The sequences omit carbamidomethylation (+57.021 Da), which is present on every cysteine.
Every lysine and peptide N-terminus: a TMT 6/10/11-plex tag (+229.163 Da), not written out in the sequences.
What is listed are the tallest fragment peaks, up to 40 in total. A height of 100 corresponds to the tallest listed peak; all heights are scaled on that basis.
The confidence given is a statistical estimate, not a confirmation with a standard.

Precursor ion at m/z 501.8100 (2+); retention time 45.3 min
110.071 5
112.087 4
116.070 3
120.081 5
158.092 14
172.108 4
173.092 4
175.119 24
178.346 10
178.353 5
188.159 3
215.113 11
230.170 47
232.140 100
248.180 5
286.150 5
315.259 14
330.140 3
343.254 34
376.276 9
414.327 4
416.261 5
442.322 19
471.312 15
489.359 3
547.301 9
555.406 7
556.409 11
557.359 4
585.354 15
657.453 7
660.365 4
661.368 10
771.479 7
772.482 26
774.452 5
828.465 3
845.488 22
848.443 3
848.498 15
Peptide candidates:
1) LVITDGR (prob. 0.90)
Calculated monoisotopic mass: 1001.6072 Da
Share of listed intensity explained: 58%
Bonds covered: 5 of 6
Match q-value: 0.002
Neutral mass: 1001.605 Da
Specificity: one end was not made by the enzyme
Residues whose order the peaks leave open: T4-D5
Peak annotations:
ion	m/z
y2	232.140
tag ion	230.170
b1	343.254
y1	175.119
b2	442.322
a1	315.259
y1-NH3	158.092
y2-NH3	215.113
b5	771.479
b3	555.406
immonium R-NH3	112.087
y6	660.365
a2	414.327
y3-NH3	330.140

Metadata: Species listed for the study: Homo sapiens and Mus musculus. The sample: material: patient-derived xenograft tumor; clinical group: ER-positive breast cancer; fraction: 04. The proteins underwent trypsin digestion. Acquired on LTQ Orbitrap with HCD.